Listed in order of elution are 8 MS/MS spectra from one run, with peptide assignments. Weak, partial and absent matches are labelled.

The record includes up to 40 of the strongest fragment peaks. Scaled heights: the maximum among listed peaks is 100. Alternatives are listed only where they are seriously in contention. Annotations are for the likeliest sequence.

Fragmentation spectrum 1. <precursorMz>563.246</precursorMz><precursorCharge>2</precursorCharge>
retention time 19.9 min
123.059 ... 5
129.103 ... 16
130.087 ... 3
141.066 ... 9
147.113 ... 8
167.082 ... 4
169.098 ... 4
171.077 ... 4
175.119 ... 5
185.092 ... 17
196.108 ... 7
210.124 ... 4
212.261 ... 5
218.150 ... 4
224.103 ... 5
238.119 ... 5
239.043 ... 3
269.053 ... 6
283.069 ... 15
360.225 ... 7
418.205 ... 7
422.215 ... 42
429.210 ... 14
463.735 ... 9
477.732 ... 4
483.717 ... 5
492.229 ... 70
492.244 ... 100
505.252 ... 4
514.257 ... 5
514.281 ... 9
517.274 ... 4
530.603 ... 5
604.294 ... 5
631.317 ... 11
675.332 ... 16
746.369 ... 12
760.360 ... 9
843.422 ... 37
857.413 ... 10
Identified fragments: y1 = 147.113, y2 = 218.150, y4 = 360.225, y6 = 604.294, y7 = 675.332, y8 = 746.369, y9 = 843.422, y9++ = 422.215, b2 = 283.069, y1-H2O = 129.103, y1-NH3 = 130.087, y10-H3PO4++ = 463.735, b2-H3PO4 = 185.092, precursor-H3PO4++ = 514.257
Call: TT[+79.9663]PAAEDAAAK
Probability correct: 95%
Modifications: phosphorylation on T2
Measured neutral mass: 1124.477 Da
Termini: one end was not made by the enzyme

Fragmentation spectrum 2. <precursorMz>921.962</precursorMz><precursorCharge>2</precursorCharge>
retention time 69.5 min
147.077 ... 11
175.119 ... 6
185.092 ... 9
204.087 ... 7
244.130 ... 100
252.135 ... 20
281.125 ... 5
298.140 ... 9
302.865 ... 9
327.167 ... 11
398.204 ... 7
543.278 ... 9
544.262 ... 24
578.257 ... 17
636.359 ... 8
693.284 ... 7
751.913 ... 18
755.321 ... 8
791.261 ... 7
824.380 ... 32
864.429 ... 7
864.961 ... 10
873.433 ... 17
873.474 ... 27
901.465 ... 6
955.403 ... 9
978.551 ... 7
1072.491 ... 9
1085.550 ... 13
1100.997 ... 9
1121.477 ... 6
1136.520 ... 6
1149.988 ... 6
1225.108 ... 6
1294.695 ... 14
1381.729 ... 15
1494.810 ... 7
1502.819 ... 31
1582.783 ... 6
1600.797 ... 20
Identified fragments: y1 = 147.077, y2 = 244.130, b3-H3PO4 = 252.135, b14-NH3 = 1582.783
Call: T[+79.9663]PALSPQRPLTTQQPQ
Probability correct: 25%
Next best: TPALSPQRPLT[+79.9663]TQQPQ 15%; TPALS[+79.9663]PQRPLTTQQPQ 10%; TPALSPQRPLTT[+79.9663]QQPQ 10%; something else 40%
Measured neutral mass: 1841.909 Da

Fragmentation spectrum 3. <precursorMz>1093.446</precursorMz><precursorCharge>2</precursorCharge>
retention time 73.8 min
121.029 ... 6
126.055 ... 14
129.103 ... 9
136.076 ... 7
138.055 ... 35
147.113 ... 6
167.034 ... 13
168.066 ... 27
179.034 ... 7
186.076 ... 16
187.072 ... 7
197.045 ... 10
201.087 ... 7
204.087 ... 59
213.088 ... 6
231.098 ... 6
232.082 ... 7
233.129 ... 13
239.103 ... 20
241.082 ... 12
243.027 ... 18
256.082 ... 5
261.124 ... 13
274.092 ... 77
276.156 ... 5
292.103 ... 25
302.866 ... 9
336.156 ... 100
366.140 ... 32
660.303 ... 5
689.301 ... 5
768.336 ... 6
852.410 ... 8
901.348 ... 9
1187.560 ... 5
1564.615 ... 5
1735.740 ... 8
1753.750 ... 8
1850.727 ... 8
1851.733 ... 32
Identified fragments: y2 = 239.103, y3 = 336.156, y12 = 1187.560, b18 = 1850.727, b9-H3PO4 = 901.348, imm. Y = 136.076
Call: TATC[+57.0215]HSSSS[+79.9663]PPIDAASAEPYG
Probability correct: 35%
Next best: TATC[+57.0215]HSSS[+79.9663]SPPIDAASAEPYG 10%; something else 55%
Measured neutral mass: 2184.877 Da

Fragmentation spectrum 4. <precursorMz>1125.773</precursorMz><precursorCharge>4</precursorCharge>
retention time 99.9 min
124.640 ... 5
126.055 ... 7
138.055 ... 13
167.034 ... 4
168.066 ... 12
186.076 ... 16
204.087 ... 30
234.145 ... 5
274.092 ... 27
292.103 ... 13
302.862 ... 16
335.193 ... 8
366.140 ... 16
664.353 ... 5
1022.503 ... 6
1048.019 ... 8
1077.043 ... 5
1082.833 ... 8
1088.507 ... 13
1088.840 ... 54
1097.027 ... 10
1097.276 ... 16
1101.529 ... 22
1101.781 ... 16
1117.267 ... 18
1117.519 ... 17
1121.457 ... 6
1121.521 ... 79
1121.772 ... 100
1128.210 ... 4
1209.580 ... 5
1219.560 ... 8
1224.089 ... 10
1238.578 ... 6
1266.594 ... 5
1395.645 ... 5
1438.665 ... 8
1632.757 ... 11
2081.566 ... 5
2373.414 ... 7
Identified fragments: y2 = 234.145, y3 = 335.193, y6 = 664.353, y9 = 1022.503, y23++ = 1266.594, y30+++ = 1088.507, b10-H2O = 1219.560, precursor-NH3++++ = 1121.521, precursor-NH3++++ isotope = 1121.772
Call: EQS[+79.9663]LKETLVEPGSFSQQN[+0.9840]GEHPKPALDTGYETEQDTITSK
Probability correct: 55%
Next best: something else 45%
Measured neutral mass: 4499.063 Da

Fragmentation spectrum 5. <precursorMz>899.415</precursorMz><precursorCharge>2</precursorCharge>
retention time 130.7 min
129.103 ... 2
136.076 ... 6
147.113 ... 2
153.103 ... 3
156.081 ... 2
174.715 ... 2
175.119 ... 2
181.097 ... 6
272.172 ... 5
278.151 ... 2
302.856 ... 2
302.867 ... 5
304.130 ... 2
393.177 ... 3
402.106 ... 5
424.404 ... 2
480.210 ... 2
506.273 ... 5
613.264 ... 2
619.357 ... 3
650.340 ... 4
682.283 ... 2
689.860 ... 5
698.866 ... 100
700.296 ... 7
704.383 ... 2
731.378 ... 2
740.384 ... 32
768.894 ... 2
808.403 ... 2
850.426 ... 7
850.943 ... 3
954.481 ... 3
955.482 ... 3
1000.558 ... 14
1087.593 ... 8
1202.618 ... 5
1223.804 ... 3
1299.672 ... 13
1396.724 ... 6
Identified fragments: y1 = 175.119, y2 = 272.172, y4 = 506.273, y5 = 619.357, y9 = 1000.558, y10 = 1087.593, y11 = 1202.618, y12 = 1299.672, y12++ = 650.340, y13 = 1396.724, y13++ = 698.866, b3 = 402.106, y13-H2O++ = 689.860, y14-H3PO4++ = 740.384, y15-H3PO4++ = 768.894, b3-H3PO4 = 304.130, b6-H3PO4 = 613.264, b7-H3PO4 = 700.296, precursor-H3PO4++ = 850.426, imm. Y = 136.076
Call: YGT[+79.9663]PPDSPGNLLSFPR
Probability correct: 99%
Modifications: phosphorylation on T3
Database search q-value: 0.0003
Measured neutral mass: 1796.815 Da
Termini: one end was not made by the enzyme

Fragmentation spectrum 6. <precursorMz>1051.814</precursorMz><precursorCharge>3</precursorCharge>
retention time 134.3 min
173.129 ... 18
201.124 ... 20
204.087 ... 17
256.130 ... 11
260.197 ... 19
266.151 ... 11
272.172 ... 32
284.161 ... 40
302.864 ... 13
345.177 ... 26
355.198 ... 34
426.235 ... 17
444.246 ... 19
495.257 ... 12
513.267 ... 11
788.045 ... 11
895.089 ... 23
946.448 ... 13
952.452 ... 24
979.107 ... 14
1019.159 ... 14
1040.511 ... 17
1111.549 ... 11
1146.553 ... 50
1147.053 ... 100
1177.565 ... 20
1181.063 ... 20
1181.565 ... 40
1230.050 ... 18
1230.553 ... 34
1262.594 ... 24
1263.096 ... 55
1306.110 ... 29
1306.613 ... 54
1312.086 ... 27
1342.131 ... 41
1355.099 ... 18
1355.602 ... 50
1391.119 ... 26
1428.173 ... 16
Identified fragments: y2 = 260.197, y8 = 1040.511, y9 = 1177.565, y19++ = 1146.553, y20++ = 1230.050, y22++ = 1355.099, b2 = 201.124, b5 = 444.246, y20-H3PO4++ = 1181.063, y21-H3PO4++ = 1262.594, y22-H3PO4++ = 1306.110, b3-H2O = 284.161, b4-H2O = 355.198, b5-H2O = 426.235, b6-H2O = 513.267, a2 = 173.129, int TTAA = 345.177, y19++ isotope = 1147.053, y20-H3PO4++ isotope = 1181.565, y20++ isotope = 1230.553, y21-H3PO4++ isotope = 1263.096, y22-H3PO4++ isotope = 1306.613, y22++ isotope = 1355.602
Call: VTTAASYS[+79.9663]PDQEASFLQVHDFFQQDLK as its M+1 isotope
Probability correct: 85%
Next best: something else 15%
Modifications: phosphorylation on S8
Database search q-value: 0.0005
Measured neutral mass: 3152.420 Da (M+1 peak)

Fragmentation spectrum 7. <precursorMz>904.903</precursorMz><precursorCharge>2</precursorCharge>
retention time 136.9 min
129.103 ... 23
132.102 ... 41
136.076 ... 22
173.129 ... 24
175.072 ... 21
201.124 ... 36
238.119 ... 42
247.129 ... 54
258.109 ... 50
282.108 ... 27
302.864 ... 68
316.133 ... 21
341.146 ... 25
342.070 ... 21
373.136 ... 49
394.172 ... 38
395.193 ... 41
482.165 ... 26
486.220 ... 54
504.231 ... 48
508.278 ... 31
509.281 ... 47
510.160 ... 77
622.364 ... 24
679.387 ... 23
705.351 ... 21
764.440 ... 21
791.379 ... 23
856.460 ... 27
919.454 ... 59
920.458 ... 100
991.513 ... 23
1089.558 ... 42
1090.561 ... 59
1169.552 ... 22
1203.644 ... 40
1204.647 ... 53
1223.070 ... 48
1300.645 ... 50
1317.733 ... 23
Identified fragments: y1 = 132.102, y2 = 247.129, y4 = 504.231, b2 = 175.072, b3 = 342.070, b5 = 510.160, y4-H2O = 486.220, b4-H3PO4 = 341.146, a5 = 482.165, int QED = 373.136
Call: SSS[+79.9663]PAPADIAQTVQEDL
Probability correct: 85%
Next best: something else 15%
Modifications: phosphorylation on S3
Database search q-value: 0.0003
Measured neutral mass: 1807.791 Da
Termini: one end was not made by the enzyme

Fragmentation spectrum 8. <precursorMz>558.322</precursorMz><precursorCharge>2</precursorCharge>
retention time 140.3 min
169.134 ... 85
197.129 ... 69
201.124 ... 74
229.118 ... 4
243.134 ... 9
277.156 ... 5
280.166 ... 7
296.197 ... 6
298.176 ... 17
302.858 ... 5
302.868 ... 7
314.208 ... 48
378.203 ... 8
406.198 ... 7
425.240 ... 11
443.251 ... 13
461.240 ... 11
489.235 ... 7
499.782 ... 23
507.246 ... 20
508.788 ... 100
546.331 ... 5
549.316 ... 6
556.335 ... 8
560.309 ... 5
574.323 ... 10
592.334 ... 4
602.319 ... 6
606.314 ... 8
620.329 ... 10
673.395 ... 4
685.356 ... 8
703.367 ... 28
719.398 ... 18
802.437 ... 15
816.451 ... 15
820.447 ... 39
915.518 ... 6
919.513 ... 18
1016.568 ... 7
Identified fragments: y2 = 201.124, y3 = 314.208, y4 = 443.251, y5 = 556.335, y6 = 719.398, y7 = 820.447, y8 = 919.513, y9 = 1016.568, b2 = 197.129, b3 = 296.197, b5 = 560.309, b6 = 673.395, b7 = 802.437, b8 = 915.518, y4-H2O = 425.240, a2 = 169.134, precursor-H2O++ = 549.316, int LE = 243.134, int YL = 277.156, int PVT-H2O = 280.166, int PVT = 298.176, int TYL = 378.203, int YLE = 406.198, int PVTY = 461.240, int TYLE = 507.246, int PVTYL = 574.323, int PVTYLE = 703.367
Call: VPVTYLELLS[-18.0106]
Probability correct: 90%
Modifications: dehydration on S10
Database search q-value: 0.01
Measured neutral mass: 1114.629 Da

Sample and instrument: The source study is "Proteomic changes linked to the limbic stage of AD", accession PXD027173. The specimen is from Homo sapiens. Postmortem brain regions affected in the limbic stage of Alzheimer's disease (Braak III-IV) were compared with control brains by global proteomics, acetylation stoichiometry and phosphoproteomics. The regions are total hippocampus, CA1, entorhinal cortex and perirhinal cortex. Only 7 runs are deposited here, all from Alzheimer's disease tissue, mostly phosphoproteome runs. enzyme=trypsin. Fragment spectra were generated by HCD and measured on Q Exactive HF.